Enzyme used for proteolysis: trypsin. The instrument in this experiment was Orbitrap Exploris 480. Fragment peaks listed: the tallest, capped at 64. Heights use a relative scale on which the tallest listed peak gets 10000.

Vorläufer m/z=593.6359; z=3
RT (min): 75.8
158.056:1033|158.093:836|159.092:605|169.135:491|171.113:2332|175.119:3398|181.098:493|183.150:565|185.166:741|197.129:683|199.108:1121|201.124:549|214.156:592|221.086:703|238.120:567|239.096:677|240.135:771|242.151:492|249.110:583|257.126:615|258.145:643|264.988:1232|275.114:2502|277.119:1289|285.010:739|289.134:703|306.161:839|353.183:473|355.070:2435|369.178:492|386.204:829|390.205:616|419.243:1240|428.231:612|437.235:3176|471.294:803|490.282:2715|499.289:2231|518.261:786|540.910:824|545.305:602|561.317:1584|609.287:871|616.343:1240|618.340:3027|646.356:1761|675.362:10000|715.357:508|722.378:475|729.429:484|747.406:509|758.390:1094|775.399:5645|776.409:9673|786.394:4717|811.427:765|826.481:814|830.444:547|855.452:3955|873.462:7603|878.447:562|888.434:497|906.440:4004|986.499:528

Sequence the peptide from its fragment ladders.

A precursor at m/z 593.6359 with charge 3+ means a neutral mass of 1777.886 Da.

We read the y series from the C-terminus, starting from water plus a proton (19.018):
y1 175.119: +156.101 = R
y2 306.161: +131.042 = M
y3 419.243: +113.082 = L/I
y4 490.282: +71.039 = A
y5 561.317: +71.035 = A
y6 618.340: +57.023 = G
y7 675.362: +57.022 = G
y8 776.409: +101.047 = T
y9 873.462: +97.053 = P
Spacing between the final y ion and MH+: 905.43 = an open gap

b ladder (N-terminus first), start = proton (1.007):
b2 258.145: +257.138 = a gap, perhaps E + K, or R + T
b3 386.204: +128.059 = Q
b4 499.289: +113.085 = L/I
b5 646.356: +147.067 = F
b6 775.399: +129.043 = E
b7 906.440: +131.041 = M

Together the steps give [gap 257.138]QLFEMPTGGAALMR, with each open stretch written as its mass. L stands for leucine or isoleucine, which have the same mass.

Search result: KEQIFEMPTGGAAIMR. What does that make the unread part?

KE weighs 257.138, for the gap of 257.138.
Calculated mass 1777.886 Da; observed 1777.886 Da.

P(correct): 0.99
Peak assignments: {"y1-NH3": 158.093, "int PT-CO": 171.113, "y1": 175.119, "int PT-H2O": 181.098, "int PT": 199.108, "int QI-CO": 214.156, "b2-H2O": 240.135, "int QI": 242.151, "int GGAA": 257.126, "b2": 258.145, "int FE": 277.119, "y2-NH3": 289.134, "y2": 306.161, "b3-NH3": 369.178, "b3": 386.204, "int IFE": 390.205, "y3": 419.243, "y9-H2O^2": 428.231, "y9^2": 437.235, "a4": 471.294, "y4": 490.282, "b4": 499.289, "int EQIF": 518.261, "y5": 561.317, "y6": 618.340, "b5": 646.356, "y7": 675.362, "a6": 747.406, "b6": 775.399, "y8": 776.409, "y9-H2O": 855.452, "y9": 873.462, "a7": 878.447, "b7-H2O": 888.434, "b7": 906.440, "y10-H2O": 986.499}